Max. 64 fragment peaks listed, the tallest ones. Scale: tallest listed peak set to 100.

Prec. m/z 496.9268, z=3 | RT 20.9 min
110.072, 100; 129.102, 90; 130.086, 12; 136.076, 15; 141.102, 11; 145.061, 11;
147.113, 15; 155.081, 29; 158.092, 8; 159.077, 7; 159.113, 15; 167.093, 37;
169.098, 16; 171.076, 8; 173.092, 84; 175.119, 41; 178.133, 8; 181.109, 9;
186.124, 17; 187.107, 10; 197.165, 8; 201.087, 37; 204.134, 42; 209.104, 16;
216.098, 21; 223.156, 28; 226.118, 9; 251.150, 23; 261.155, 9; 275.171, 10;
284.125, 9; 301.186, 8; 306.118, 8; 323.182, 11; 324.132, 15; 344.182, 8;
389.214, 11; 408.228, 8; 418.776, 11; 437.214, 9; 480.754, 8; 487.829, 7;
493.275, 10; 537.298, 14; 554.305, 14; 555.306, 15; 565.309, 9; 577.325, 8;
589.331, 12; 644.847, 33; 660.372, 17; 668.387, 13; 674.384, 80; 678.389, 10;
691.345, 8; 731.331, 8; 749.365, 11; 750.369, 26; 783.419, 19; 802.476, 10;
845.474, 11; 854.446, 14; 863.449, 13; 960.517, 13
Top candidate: AESGAIDK(+57.02)ATVNAGK (prob. 0.70)
Peak identities: y1-18 = 129.102; a2 = 173.092; y2 = 204.134; b2 = 201.087; y13^2 = 644.847; int. SGA = 216.098; y7 = 660.372; y2-18 = 186.124; y1 = 147.113; y10^2 = 537.298; y9 = 960.517; y1-17 = 130.086; y6 = 589.331; y4 = 389.214; y3 = 275.171; y2-17 = 187.107; y9^2 = 480.754

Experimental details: Taxonomy: Streptomyces peucetius subsp. caesius. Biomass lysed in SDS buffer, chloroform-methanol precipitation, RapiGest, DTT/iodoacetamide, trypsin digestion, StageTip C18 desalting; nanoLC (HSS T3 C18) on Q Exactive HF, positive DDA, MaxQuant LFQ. The enzyme used for digestion was trypsin. Peptides were fragmented with HCD and the spectra were recorded on Q Exactive HF.